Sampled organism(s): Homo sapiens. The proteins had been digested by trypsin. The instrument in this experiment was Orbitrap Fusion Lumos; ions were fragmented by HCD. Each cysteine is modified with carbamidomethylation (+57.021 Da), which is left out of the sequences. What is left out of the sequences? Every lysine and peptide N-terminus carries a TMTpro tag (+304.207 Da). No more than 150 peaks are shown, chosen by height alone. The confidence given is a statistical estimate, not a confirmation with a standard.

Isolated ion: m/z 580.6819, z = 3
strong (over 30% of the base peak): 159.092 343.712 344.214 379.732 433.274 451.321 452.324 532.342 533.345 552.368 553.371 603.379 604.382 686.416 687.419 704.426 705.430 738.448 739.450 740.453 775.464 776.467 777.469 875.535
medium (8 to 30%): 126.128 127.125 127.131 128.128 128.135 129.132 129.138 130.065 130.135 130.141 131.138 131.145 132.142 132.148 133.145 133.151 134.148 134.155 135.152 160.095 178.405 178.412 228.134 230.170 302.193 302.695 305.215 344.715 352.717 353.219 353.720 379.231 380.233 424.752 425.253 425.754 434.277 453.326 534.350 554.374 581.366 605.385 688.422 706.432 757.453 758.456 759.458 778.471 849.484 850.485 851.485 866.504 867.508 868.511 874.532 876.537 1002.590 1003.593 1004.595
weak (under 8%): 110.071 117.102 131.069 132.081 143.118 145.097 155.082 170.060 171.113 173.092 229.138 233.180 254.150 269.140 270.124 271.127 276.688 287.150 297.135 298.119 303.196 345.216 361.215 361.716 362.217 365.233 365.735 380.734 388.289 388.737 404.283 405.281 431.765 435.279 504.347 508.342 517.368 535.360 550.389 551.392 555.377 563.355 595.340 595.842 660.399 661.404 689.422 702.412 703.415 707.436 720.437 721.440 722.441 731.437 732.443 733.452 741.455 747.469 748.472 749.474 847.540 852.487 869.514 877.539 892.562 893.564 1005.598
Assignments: y1 451.321, y2 552.368, y2^2+ 276.688, y3 738.448, y4 866.504, b1 433.274, b2 532.342, b3 603.379, b4 704.426, b5 775.464, b6 874.532, b7 1002.590, y3-H2O 720.437, y3-NH3^2+ 361.215, y4-NH3 849.484, y4-H2O^2+ 424.752, y8-H2O^2+ 595.842, b4-H2O 686.416, b5-H2O 757.453, a1 405.281, a2 504.347, a5 747.469, VA-CO internal 143.118, AT-CO internal 145.097, AT-H2O internal 155.082, VA internal 171.113, AT internal 173.092, VQ internal 228.134, imm. W 159.092, whole tag 305.215, reporter ion 126.128, reporter ion 127.125, reporter ion 127.131, reporter ion 128.128, reporter ion 128.135, reporter ion 129.132, reporter ion 129.138, reporter ion 130.135, reporter ion 130.141, reporter ion 131.138, reporter ion 131.145, reporter ion 132.142, reporter ion 132.148, reporter ion 133.145, reporter ion 133.151, reporter ion 134.148, reporter ion 134.155, reporter ion 135.152, VQ internal isotope 229.138, b1 isotope 434.277, b1 2nd isotope 435.279, y1 isotope 452.324, y1 2nd isotope 453.326, b2 isotope 533.345, b2 2nd isotope 534.350, y2 isotope 553.371, y2 2nd isotope 554.374, y2 3rd isotope 555.377
ID: QVATAVQWTK
Probability correct: 0.99
Molecular formula: C67[13C]14H132N16[15N]4O21
Mass error: +0.7 ppm
Matched intensity: 52%
Backbone bonds with an ion: 9 of 9
Source protein: Integrin alpha-5 (ITGA5, P08648)
Protein positions: 981-990
Observed mass: 1739.024 Da
Residues the ladder does not order: none